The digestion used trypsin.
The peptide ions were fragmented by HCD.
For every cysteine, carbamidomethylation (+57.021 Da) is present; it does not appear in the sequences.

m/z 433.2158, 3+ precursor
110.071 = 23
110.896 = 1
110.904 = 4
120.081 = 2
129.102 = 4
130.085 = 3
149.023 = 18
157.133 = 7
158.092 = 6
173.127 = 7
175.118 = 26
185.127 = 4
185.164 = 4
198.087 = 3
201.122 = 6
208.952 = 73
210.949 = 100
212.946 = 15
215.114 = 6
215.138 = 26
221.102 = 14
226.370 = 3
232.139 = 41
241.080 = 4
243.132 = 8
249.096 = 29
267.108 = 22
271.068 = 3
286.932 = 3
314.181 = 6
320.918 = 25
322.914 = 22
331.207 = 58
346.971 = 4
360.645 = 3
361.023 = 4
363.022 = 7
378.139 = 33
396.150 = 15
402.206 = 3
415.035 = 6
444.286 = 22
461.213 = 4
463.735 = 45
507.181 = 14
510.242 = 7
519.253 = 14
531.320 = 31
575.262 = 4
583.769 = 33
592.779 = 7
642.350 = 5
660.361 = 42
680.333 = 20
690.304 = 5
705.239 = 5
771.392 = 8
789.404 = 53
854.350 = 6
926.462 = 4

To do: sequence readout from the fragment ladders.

The uncharged mass of the precursor at m/z 433.2158 (3+) is 1296.626 Da.

y series, reading in from the C-terminus, initial value water plus a proton (19.018):
y1 175.118: +156.100 = R
y2 232.139: +57.021 = G
y3 331.207: +99.068 = V
y4 444.286: +113.079 = L/I
y5 531.320: +87.034 = S
y6 660.361: +129.041 = E
y7 789.404: +129.043 = E
y8 926.462: +137.058 = H
Taking the last y ion from MH+ leaves 371.17 = an open gap

With a proton (1.007) as the starting point, the b ladder from the N-terminus reads:
b2 243.132: +242.125 = a gap consistent with E + L/I, or K + N
b? 854.350: +611.218 = an open gap

Given the precursor mass, the b ion at 243.132 and the y ion at 926.462 break bonds that are 129.05 apart: E

From these steps alone: <242.125>EHEESLVGR. Any L could be I.

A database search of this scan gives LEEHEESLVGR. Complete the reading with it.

The gap of 242.125 is LE, calculated 242.127.
The peptide's calculated mass is 1296.631 Da.

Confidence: 0.99
Labelled peaks: immonium H (110.071) | y1-NH3 (158.092) | internal SL-CO (173.127) | y1 (175.118) | internal SL (201.122) | y2-NH3 (215.114) | a2 (215.138) | y2 (232.139) | b2 (243.132) | internal EH-H2O (249.096) | internal EH (267.108) | y3-NH3 (314.181) | y3 (331.207) | internal EEH-H2O (378.139) | internal EEH (396.150) | y4 (444.286) | y8 2+ (463.735) | y9-H2O 2+ (519.253) | y5 (531.320) | y10-H2O 2+ (583.769) | y10 2+ (592.779) | y6-H2O (642.350) | y6 (660.361) | y7-H2O (771.392) | y7 (789.404) | b7 (854.350) | y8 (926.462)